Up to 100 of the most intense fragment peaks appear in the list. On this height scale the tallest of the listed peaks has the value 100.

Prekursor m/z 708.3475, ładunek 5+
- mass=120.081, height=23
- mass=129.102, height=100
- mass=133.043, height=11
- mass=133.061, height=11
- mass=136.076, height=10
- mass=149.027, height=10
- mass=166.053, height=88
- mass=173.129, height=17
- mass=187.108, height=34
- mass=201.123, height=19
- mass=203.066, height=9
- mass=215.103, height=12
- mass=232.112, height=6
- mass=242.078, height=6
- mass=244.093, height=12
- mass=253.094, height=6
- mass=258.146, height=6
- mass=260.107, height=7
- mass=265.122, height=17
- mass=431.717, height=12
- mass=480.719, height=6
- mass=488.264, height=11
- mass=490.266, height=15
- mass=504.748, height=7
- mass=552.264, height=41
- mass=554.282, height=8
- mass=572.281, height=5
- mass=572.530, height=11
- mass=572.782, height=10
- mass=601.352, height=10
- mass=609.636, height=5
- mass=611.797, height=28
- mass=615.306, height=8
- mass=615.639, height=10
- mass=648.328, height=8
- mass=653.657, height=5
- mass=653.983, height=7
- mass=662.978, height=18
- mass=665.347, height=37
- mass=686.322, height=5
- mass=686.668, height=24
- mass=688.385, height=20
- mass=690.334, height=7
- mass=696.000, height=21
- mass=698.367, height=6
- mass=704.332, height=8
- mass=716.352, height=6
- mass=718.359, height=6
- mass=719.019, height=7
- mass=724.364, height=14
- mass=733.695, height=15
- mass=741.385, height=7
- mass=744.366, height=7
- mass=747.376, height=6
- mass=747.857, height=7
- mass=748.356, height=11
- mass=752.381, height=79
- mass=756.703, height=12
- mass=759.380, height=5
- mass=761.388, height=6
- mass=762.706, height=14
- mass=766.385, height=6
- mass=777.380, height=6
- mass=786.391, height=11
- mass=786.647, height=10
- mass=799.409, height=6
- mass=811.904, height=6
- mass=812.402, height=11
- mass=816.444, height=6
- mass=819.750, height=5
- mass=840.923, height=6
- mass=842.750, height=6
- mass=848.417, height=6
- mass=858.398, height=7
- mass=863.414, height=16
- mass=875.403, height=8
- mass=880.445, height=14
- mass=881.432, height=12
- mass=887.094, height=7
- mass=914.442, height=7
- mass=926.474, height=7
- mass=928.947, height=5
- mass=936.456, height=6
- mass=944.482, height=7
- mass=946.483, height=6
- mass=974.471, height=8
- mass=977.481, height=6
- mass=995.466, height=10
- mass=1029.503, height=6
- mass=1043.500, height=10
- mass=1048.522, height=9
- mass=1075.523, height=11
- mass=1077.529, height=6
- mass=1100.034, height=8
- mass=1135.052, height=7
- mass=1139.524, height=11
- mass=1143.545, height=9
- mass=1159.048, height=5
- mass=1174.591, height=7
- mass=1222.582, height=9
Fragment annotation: {"imm(F)": 120.081, "imm(C(cam))": 133.043, "y1": 166.053, "a2": 187.108, "y2-CH4SO": 201.123, "int. SD": 203.066, "b2": 215.103, "int. C(cam)V-CO": 232.112, "int. EN": 244.093, "int. SLG": 258.146, "int. C(cam)V": 260.107, "y2": 265.122, "y7-H2O²⁺": 431.717, "y4-CH4SO": 488.264, "b4": 490.266, "y4": 552.264, "b9²⁺": 554.282, "y5-CH4SO": 601.352, "b16³⁺": 609.636, "b10²⁺": 611.797, "y5-NH3": 648.328, "b17³⁺": 662.978, "y5": 665.347, "y6-CH4SO": 688.385, "b18³⁺": 696.000, "b12²⁺": 704.332, "y13-NH3²⁺": 718.359, "b19³⁺": 733.695, "b13²⁺": 747.857, "b13²⁺ isotope": 748.356, "y6": 752.381, "b20³⁺": 762.706, "b6": 766.385, "b14²⁺": 811.904, "b14²⁺ isotope": 812.402, "y7-CH4SO": 816.444, "b23³⁺": 848.417, "y7-NH3": 863.414, "y7": 880.445, "y8": 995.466, "b18²⁺": 1043.500, "y10-CH4SO": 1075.523, "b19²⁺": 1100.034, "b20-NH3²⁺": 1135.052, "y10": 1139.524, "b20²⁺": 1143.545, "b10": 1222.582}
Sequence: DVKFFENRAN(deam)GQSKGFC(cam)VISLGSDQSIRMVM(ox) (0.95)
Modifications: deamidation on N10, carbamidomethylation on C17 and oxidation on M31; Formula: C151H241N43O49S3; Explained intensity: 60%; From protein: Cleavage and polyadenylation specificity factor subunit 6 (LOC113500207, A0A7E5W943); Residues: 114-144; Neutral mass: 3536.701 Da; Order not fixed by the main ion series: D1-V2, K3-F4, F5-E6, N7-A9, G11-Q12, G15-F16, G22-S23, R28-M29

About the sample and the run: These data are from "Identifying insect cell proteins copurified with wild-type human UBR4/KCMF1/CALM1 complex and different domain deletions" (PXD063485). The sample is from Trichoplusia ni. Enzyme used for proteolysis: Asp-N. Instrument = Orbitrap Exploris 480; fragmentation = HCD.